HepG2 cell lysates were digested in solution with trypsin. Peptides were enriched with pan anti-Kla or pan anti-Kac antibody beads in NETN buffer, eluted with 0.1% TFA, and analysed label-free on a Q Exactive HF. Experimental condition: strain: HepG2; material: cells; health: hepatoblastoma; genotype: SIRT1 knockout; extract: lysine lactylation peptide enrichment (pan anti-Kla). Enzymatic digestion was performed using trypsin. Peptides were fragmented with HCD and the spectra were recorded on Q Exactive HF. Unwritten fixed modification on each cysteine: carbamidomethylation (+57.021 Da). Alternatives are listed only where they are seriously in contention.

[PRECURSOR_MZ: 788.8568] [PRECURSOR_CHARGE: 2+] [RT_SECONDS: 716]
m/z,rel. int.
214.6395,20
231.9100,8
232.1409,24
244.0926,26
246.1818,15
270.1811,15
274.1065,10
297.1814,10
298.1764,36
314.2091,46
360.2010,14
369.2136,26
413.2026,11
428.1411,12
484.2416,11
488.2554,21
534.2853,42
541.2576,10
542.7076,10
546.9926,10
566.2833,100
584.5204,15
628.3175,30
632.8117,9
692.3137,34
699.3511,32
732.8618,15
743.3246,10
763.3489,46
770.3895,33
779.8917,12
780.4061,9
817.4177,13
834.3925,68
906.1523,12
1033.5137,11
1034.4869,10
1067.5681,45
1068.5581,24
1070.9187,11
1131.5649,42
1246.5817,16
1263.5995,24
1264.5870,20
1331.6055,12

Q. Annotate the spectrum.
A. 232.1409 y2, 360.2010 y3, 488.2554 y5, 692.3137 y7, 763.3489 y8, 834.3925 y9, 1034.4869 y10, 1131.5649 y11, 566.2833 y11(2+), 1246.5817 y12, 244.0926 b3, 743.3246 b7, 628.3175 y7-CH4SO, 699.3511 y8-CH4SO, 770.3895 y9-CH4SO, 534.2853 y11-CH4SO(2+), 428.1411 b5-H2O, 270.1811 int. PK[Lactyl]-CO, 298.1764 int. PK[Lactyl], 369.2136 int. PK[Lactyl]A, 413.2026 int. DPK[Lactyl], 484.2416 int. DPK[Lactyl]A

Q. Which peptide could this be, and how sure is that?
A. GDASDPK[Lactyl]AAGM[Oxidation]GAQGR, fairly high, 90%

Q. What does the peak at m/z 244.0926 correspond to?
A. The peak at m/z 244.0926 is the ion b3, which here means the first 3 residues (GDA), charge 1+.